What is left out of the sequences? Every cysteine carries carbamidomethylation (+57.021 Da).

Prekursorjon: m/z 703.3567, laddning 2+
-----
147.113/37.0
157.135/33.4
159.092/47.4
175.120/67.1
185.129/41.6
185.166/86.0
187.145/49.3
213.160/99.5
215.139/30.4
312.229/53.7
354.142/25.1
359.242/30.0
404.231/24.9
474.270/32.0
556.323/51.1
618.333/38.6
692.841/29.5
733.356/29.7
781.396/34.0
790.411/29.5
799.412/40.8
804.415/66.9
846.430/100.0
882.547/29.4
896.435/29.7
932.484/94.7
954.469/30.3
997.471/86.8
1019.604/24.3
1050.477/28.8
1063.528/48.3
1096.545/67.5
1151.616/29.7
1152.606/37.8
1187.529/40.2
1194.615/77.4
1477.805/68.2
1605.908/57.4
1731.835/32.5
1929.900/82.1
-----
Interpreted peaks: [(157.135, "a2"), (175.120, "y1"), (185.129, "b2"), (932.484, "y9"), (1063.528, "y10")]
Interpretation: LAASMGADLTVNSR
ID confidence: good
Modified residues: none | Chemical formula: C57H100N18O21S | Error: -3.0 ppm | Matched intensity: 15% | Cleavages seen: 4 of 13 | Observed mass: 1404.699 Da | Stretches of unproven order: L1-A2, A3-S4, G6-S13

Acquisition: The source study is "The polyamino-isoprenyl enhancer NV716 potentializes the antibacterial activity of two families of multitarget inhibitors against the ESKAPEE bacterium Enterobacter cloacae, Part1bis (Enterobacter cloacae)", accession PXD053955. The material is from Enterobacter cloacae. Conditions of this sample: strain: ATCC 23355; material: cell lysate; extract: streptavidin enrichment of click-labelled proteins. Digestion: trypsin. MS used: Q Exactive Plus. Charge deconvolution was applied to those fragments whose charge was readable.